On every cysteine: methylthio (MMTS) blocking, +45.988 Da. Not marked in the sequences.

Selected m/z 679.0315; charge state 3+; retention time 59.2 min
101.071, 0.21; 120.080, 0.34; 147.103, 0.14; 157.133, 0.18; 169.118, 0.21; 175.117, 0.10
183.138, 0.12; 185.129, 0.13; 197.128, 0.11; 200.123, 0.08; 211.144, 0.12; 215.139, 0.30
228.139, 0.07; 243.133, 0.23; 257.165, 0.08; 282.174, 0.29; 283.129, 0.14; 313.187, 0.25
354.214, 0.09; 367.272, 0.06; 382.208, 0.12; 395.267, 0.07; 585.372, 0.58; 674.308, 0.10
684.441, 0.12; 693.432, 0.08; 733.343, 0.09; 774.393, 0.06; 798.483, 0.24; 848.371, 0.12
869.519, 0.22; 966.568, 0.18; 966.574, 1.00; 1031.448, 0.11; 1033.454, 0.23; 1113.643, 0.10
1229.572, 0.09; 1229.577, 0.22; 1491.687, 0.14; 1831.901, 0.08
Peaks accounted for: {"y6": 733.34, "y7 +N[+0.9840]": 848.37, "y9 +GQ": 1033.45, "y11 +PV": 1229.58, "b2 +AI": 185.13, "b3 +Q": 313.19, "b7": 693.43, "a2": 157.13, "Imm-Q": 101.07}
ID: AIQVPLALPVGQN[+0.9840]SNEQQK - 85%; else something unlisted - 15%
Mods: deamidation on N13 | Formula: C88H147N25O30 | Precursor mass error: -0.9 ppm | Backbone bonds with an ion: 7 of 18 | Precursor neutral mass: 2034.073 Da | Residues whose order the peaks leave open: A1-I2, V4-A7, P9-V10, G11-Q12, S14-K19

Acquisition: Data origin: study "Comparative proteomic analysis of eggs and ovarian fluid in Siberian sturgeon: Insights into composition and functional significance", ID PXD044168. The sample material stems from Acipenser baerii. Digested with trypsin. Mass spectrometer used: Orbitrap Exploris 480.